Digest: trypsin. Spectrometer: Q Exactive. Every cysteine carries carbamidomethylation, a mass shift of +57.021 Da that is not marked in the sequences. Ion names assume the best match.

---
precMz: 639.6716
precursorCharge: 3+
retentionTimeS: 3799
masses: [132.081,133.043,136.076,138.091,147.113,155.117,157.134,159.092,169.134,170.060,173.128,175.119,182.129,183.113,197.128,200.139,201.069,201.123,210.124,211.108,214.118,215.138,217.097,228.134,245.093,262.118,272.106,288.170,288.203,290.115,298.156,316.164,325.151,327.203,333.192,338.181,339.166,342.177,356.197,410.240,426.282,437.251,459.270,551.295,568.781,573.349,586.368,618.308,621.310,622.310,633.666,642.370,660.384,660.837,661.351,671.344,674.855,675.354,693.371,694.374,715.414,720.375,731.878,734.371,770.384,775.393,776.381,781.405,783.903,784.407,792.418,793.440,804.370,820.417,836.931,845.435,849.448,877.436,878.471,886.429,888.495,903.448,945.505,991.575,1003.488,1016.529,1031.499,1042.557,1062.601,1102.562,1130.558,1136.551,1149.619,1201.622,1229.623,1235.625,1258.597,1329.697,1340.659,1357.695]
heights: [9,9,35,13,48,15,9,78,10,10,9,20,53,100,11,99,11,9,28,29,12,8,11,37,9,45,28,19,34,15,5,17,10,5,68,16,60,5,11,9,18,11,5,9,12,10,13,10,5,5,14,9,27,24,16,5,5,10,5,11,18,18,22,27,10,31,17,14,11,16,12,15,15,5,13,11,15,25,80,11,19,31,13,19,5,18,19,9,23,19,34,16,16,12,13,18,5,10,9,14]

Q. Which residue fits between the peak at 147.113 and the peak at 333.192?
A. The separation is 186.079, consistent with tryptophan (W) at residue mass 186.079.

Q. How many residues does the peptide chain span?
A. 16 residues in total.

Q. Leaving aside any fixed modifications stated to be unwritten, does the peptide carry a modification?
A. No, nothing to report.

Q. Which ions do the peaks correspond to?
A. {"a2": 200.14, "W immonium": 159.09, "y2": 333.19, "b3-NH3": 339.17, "y1": 147.11, "b2": 228.13, "b2-NH3": 211.11, "b2-H2O": 210.12, "b13-H2O++": 734.37, "b15-NH3++": 877.44, "b12-H2O++": 660.84, "y12++": 731.88, "y10": 1235.63, "y2-NH3": 316.16, "b3-H2O": 338.18, "b14-NH3++": 784.41, "y9": 1136.55, "precursor-H2O+++": 633.67, "y13++": 781.41, "y14-NH3++": 836.93, "y9++": 568.78, "b14-H2O++": 783.90, "y14++": 845.44, "b4-H2O": 437.25, "b3": 356.20, "y10++": 618.31, "b5-H2O": 551.30, "int. VQV": 327.20, "y11++": 674.86, "y5": 693.37, "int. QVN": 342.18}

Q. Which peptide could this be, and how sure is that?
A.
#1 QVQVNIVGDRDNFVWK (confidence 0.99)

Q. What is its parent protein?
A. Lethal giant larvae homologue 2 domain-containing protein (DPMN_035225, A0A9D4RMQ0), residues 543 to 558.

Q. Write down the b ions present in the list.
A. b2 and b3.

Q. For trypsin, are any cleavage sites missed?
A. Cleavage was missed after R10, for a total of 1.

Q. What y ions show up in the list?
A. y1, y2, y5, y9, y10, y11, y12, y13 and y14.